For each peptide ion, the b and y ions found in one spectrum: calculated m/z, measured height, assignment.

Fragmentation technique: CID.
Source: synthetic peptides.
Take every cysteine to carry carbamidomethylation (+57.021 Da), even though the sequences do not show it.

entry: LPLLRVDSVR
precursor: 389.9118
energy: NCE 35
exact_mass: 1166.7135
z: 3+
mz  RA  Annotation
175.119  1  y1+
181.113  1  y3++
211.144  8  b2+
238.627  1  y4++
274.187  1  y2+
288.161  1  y5++
297.210  1  b5++
324.228  1  b3+
346.745  1  b6++
361.219  3  y3+
366.212  2  y6++
404.258  1  b7++
422.754  17  y7++
437.312  1  b4+
447.774  1  b8++
476.246  1  y4+
479.296  69  y8++
497.308  1  b9++
527.822  100  y9++
575.315  1  y5+
593.413  2  b5+
692.482  1  b6+
807.509  1  b7+
$$$$

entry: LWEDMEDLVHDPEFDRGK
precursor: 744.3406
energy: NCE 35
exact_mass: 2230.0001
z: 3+
mz  RA  Annotation
238.135  1  y4++
300.171  35  b2+
311.669  1  y5++
360.235  7  y3+
376.190  1  y6++
424.717  30  y7++
429.213  5  b3+
475.262  1  y4+
482.230  5  y8++
544.240  4  b4+
550.760  11  y9++
600.294  5  y10++
622.331  8  y5+
656.836  16  y11++
675.281  5  b5+
692.298  18  b11++
714.349  19  y12++
751.373  2  y6+
778.871  11  y13++
804.323  4  b6+
805.346  2  b13++
844.391  33  y14++
848.426  52  y7+
901.904  100  y15++
919.350  3  b7+
936.393  5  b15++
963.453  6  y8+
1014.444  1  b16++
1032.434  2  b8+
1100.512  4  y9+
1131.503  2  b9+
1199.580  1  y10+
1268.562  1  b10+
1312.664  2  y11+
1383.589  10  b11+
1427.691  1  y12+
1556.734  1  y13+
1609.684  1  b13+
1871.779  1  b15+
$$$$

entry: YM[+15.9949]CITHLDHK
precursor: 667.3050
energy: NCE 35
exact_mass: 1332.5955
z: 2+
mz  RA  Annotation
284.172  34  y2+
311.106  10  b2+
325.174  1  y5++
399.199  14  y3+
468.209  1  b7++
471.137  7  b3+
512.256  16  y8++
512.283  16  y4+
525.723  1  b8++
584.221  4  b4+
585.773  10  y9++
594.252  24  b9++
649.342  92  y5+
685.268  2  b5+
750.389  22  y6+
822.327  6  b6+
863.473  10  y7+
935.411  14  b7+
1023.504  28  y8+
1050.438  100  b8+
1170.539  1  y9+
1187.497  14  b9+
$$$$

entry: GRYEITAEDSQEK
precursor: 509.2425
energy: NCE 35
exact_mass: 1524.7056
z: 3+
mz  RA  Annotation
147.113  2  y1+
189.100  2  b3++
202.611  1  y3++
214.130  1  b2+
246.127  2  y4++
276.155  10  y2+
310.164  11  b5++
360.687  48  b6++
368.161  16  y6++
377.193  3  b3+
396.206  70  b7++
403.680  61  y7++
404.214  61  y3+
454.204  56  y8++
460.727  100  b8++
491.246  61  y4+
518.241  5  b9++
561.757  12  b10++
606.273  66  y5+
619.320  43  b5+
625.786  17  b11++
690.307  43  b12++
720.367  27  b6+
734.849  1  y12++
735.316  72  y6+
791.405  20  b7+
806.353  31  y7+
907.400  9  y8+
920.447  9  b8+
1020.484  1  y9+
1035.474  1  b9+
1149.527  1  y10+
$$$$

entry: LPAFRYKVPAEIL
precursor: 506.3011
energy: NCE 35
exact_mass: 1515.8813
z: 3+
mz  RA  Annotation
211.144  1  b2+
245.186  2  y2+
282.181  1  b3+
293.179  1  b5++
374.229  1  y3+
385.245  1  y7++
429.250  1  b4+
438.758  1  b7++
445.266  1  y4+
466.776  1  y8++
488.292  1  b8++
536.819  1  b9++
542.318  1  y5+
544.827  1  y9++
572.337  1  b10++
585.351  1  b5+
618.361  1  y10++
636.859  29  b11++
641.387  1  y6+
653.880  11  y11++
693.401  100  b12++
702.406  16  y12++
748.414  1  b6+
769.482  1  y7+
876.509  1  b7+
932.545  1  y8+
975.577  1  b8+
1072.630  1  b9+
1088.646  1  y9+
1143.667  1  b10+
1272.710  1  b11+
$$$$

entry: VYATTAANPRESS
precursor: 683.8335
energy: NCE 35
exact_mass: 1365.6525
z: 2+
mz  RA  Annotation
263.139  10  b2+
322.124  1  y3+
334.176  8  b3+
345.164  1  y6++
416.201  1  y8++
435.224  9  b4+
466.725  1  y9++
478.226  6  y4+
517.249  3  y10++
523.275  2  b10++
536.271  7  b5+
552.768  11  y11++
575.278  100  y5+
587.796  7  b11++
607.309  24  b6+
631.312  33  b12++
634.299  5  y12++
678.346  1  b7+
689.321  13  y6+
760.358  70  y7+
792.389  35  b8+
831.396  43  y8+
889.441  2  b9+
932.443  27  y9+
1033.491  23  y10+
1045.542  6  b10+
1104.528  22  y11+
1174.585  3  b11+
1261.617  1  b12+
1267.591  1  y12+
$$$$

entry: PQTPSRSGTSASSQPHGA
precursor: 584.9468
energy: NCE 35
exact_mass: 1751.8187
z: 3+
mz  RA  Annotation
226.119  17  b2+
255.127  1  y5++
284.135  2  y3+
298.643  1  y6++
327.166  11  b3+
334.180  1  b6++
342.159  1  y7++
381.188  7  y4+
406.206  1  b8++
421.194  1  y9++
424.219  1  b4+
456.730  2  b9++
500.228  2  y11++
500.246  2  b10++
509.247  2  y5+
511.251  1  b5+
535.765  2  b11++
579.281  25  b12++
596.279  4  y6+
621.795  1  y13++
622.797  2  b13++
665.311  2  y14++
667.352  1  b6+
683.311  8  y7+
686.826  8  b14++
713.837  58  y15++
735.353  1  b15++
754.348  3  y8+
754.384  3  b7+
764.361  100  y16++
803.882  1  b16++
811.406  2  b8+
828.390  8  y17++
832.393  1  b17++
841.380  2  y9+
912.453  1  b9+
942.428  1  y10+
999.449  1  y11+
999.485  1  b10+
1070.522  1  b11+
1086.481  1  y12+
1157.555  1  b12+
1372.645  1  b14+
$$$$

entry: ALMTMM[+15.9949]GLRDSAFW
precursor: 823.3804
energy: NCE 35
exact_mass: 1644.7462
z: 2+
mz  RA  Annotation
316.169  2  b3+
352.166  53  y2+
417.217  2  b4+
423.203  4  y3+
476.238  1  y8++
510.235  3  y4+
511.253  2  b9++
548.257  4  b5+
568.767  3  b10++
612.283  13  b11++
615.276  2  y10++
625.262  11  y5+
647.801  49  b12++
665.800  7  y11++
695.292  6  b6+
721.335  99  b13++
731.320  19  y12++
752.314  4  b7+
781.363  31  y6+
787.862  3  y13++
865.398  14  b8+
894.447  3  y7+
951.468  12  y8+
1021.499  16  b9+
1098.504  8  y9+
1136.526  7  b10+
1223.558  16  b11+
1229.544  5  y10+
1294.595  100  b12+
1330.592  5  y11+
1441.664  19  b13+
1461.632  1  y12+
$$$$

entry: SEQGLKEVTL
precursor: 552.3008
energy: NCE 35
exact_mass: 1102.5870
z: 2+
mz  RA  Annotation
217.082  10  b2+
233.150  51  y2+
295.181  1  y5++
322.174  1  b6++
332.218  2  y3+
345.140  7  b3+
380.234  1  y7++
386.695  1  b7++
402.162  4  b4+
436.230  5  b8++
444.263  54  y8++
461.261  6  y4+
486.753  90  b9++
508.785  1  y9++
515.246  31  b5+
589.356  36  y5+
643.341  6  b6+
702.440  7  y6+
759.461  32  y7+
772.384  7  b7+
871.452  100  b8+
887.520  16  y8+
972.500  33  b9+
1016.562  1  y9+
$$$$

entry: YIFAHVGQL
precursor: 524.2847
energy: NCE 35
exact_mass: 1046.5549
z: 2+
mz  RA  Annotation
260.160  17  y2+
277.155  7  b2+
277.158  7  y5++
316.663  1  b5++
317.182  1  y3+
366.197  1  b6++
386.211  1  y7++
394.708  1  b7++
416.250  1  y4+
424.223  1  b3+
442.753  1  y8++
458.737  6  b8++
495.260  1  b4+
553.309  1  y5+
624.346  2  y6+
632.319  1  b5+
731.388  1  b6+
771.415  22  y7+
788.409  100  b7+
884.499  1  y8+
916.468  7  b8+
$$$$

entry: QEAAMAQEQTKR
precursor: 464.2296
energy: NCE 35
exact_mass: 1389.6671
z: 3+
mz  RA  Annotation
152.111  1  y2++
175.119  2  y1+
202.634  1  y3++
258.108  6  b2+
266.664  2  y4++
303.214  1  y2+
329.146  1  b3+
331.185  5  y5++
395.214  15  y6++
400.183  1  b4+
404.262  5  y3+
430.733  69  y7++
496.253  100  y8++
531.223  1  b5+
531.772  27  y9++
532.320  24  y4+
567.290  41  y10++
602.260  1  b6+
608.785  1  b11++
631.812  3  y11++
661.363  7  y5+
730.319  1  b7+
789.421  1  y6+
859.361  1  b8+
860.458  1  y7+
991.499  1  y8+
$$$$

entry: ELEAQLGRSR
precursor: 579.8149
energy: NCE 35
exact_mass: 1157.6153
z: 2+
mz  RA  Annotation
175.119  1  y1+
243.134  1  b2+
262.151  2  y2+
294.682  1  y5++
358.712  1  y6++
372.177  1  b3+
394.230  19  y7++
418.252  1  y3+
443.214  1  b4+
449.243  1  b8++
475.274  2  y4+
492.759  1  b9++
515.294  19  y9++
571.272  100  b5+
588.358  1  y5+
684.356  1  b6+
716.416  1  y6+
741.378  1  b7+
787.453  1  y7+
897.479  1  b8+
916.496  1  y8+
984.511  2  b9+
1029.580  1  y9+
$$$$

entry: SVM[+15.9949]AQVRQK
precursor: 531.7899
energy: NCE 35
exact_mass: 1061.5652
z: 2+
mz  RA  Annotation
187.108  10  b2+
275.171  12  y2+
329.703  2  y5++
334.143  13  b3+
365.222  4  y6++
394.708  4  b7++
405.180  7  b4+
431.272  37  y3+
438.740  100  y7++
458.737  27  b8++
488.274  14  y8++
632.307  9  b6+
658.399  24  y5+
729.437  37  y6+
788.408  48  b7+
876.472  15  y7+
916.467  25  b8+
$$$$

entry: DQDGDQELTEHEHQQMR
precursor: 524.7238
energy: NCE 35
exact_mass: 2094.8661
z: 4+
mz  RA  Annotation
153.583  1  y2++
175.119  6  y1+
244.093  16  b2+
306.159  1  y2+
322.484  2  y7+++
350.171  3  y5++
359.120  5  b3+
399.181  9  y9+++
416.141  1  b4+
434.218  2  y3+
436.875  14  y10+++
479.889  9  y11+++
483.222  16  y7++
531.168  2  b5+
547.743  7  y8++
554.892  13  b14+++
560.918  10  y13+++
562.277  5  y4+
597.579  1  b15+++
598.267  32  y9++
618.267  100  y15+++
634.755  2  b11++
654.809  23  y10++
659.227  5  b6+
660.954  6  y16+++
699.276  2  b12++
699.336  2  y5+
719.331  11  y11++
767.806  7  b13++
783.360  3  y12++
788.269  6  b7+
828.378  1  y6+
831.835  3  b14++
840.873  2  y13++
869.384  3  y14++
901.353  1  b8+
961.385  1  b16++
965.437  1  y7+
1094.480  1  y8+
1131.444  1  b10+
$$$$